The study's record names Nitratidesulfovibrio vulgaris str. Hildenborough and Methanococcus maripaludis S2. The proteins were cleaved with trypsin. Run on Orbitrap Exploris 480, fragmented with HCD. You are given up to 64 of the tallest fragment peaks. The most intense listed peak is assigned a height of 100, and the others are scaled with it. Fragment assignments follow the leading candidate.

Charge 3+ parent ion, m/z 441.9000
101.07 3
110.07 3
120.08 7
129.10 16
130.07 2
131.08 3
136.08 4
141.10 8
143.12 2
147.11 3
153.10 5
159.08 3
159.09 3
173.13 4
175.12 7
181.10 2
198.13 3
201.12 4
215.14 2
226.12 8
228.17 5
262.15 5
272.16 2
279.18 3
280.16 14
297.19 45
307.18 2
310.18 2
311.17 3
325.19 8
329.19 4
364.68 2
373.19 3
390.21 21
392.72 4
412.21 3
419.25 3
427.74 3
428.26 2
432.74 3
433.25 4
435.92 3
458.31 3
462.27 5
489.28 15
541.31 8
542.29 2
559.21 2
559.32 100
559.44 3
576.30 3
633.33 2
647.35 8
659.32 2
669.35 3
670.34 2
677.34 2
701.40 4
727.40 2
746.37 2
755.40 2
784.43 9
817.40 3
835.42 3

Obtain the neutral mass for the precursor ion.
A neutral mass of 1322.678 Da follows from (m/z − 1.00728) × 3.

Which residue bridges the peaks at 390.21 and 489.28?
Peak-to-peak difference 99.07; matches valine (V), residue mass 99.07.

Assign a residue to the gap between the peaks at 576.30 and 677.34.
The residue mass of threonine (T) is 101.05, which matches the gap of 101.04.

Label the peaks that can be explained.
y1 +R at 175.12, y2 +S at 262.15, y3 +Q at 390.21, y4 +V at 489.28, y6 +SA at 647.35, b5 at 576.30, b6 +T at 677.34, b8 +SA at 835.42, y3-NH3 at 373.19, b8-H2O at 817.40, Imm-Q at 101.07, Imm-F at 120.08, Imm-W at 159.09

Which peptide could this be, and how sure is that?
KFGWGTSAVQSR (99%)

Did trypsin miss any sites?
Missed cleavage count: 1; located after K1.

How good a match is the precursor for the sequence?
The calculated m/z comes out at 441.8983, for an error of +3.8 ppm.